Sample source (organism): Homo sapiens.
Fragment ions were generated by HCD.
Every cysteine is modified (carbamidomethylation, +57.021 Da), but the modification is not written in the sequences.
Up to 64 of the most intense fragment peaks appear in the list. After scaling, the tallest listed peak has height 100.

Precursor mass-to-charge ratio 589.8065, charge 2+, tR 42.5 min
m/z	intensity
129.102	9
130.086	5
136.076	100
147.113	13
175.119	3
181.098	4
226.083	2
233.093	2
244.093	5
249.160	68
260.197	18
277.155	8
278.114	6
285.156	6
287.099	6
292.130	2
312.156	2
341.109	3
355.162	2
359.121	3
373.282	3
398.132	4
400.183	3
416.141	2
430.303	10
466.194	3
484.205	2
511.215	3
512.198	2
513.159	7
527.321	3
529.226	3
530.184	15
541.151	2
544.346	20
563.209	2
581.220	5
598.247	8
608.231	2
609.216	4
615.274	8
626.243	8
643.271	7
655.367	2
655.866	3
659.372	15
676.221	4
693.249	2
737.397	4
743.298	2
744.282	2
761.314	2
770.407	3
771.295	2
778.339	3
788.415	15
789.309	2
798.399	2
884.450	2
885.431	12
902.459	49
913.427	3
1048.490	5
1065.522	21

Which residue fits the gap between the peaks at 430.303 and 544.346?
The spacing of 114.043 matches asparagine (N), whose residue mass is 114.043.

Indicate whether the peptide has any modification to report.
No.

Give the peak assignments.
129.102 y1-H2O; 130.086 y1-NH3; 136.076 imm Y; 147.113 y1; 226.083 int(NE-H2O); 244.093 int(NE); 249.160 a2; 260.197 y2; 277.155 b2; 278.114 int(YN); 285.156 int(NGI); 287.099 int(DNG); 341.109 int(NED-H2O); 359.121 int(NED); 373.282 y3; 400.183 int(DNGI); 416.141 int(EDNG); 430.303 y4; 527.321 y5-NH3; 544.346 y5; 659.372 y6; 770.407 y7-H2O; 788.415 y7; 789.309 b7-NH3; 884.450 y8-H2O; 885.431 y8-NH3; 902.459 y8; 1048.490 y9-NH3; 1065.522 y9

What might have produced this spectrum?
IYNEDNGIIK, 0.99

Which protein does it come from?
Large ribosomal subunit protein uL4 (RPL4, P36578), residues 210 to 219.

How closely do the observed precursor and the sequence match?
+0.5 ppm, based on a calculated m/z of 589.8062.

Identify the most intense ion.
m/z 136.076, ion imm Y, the immonium ion of tyrosine.

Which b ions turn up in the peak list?
b2.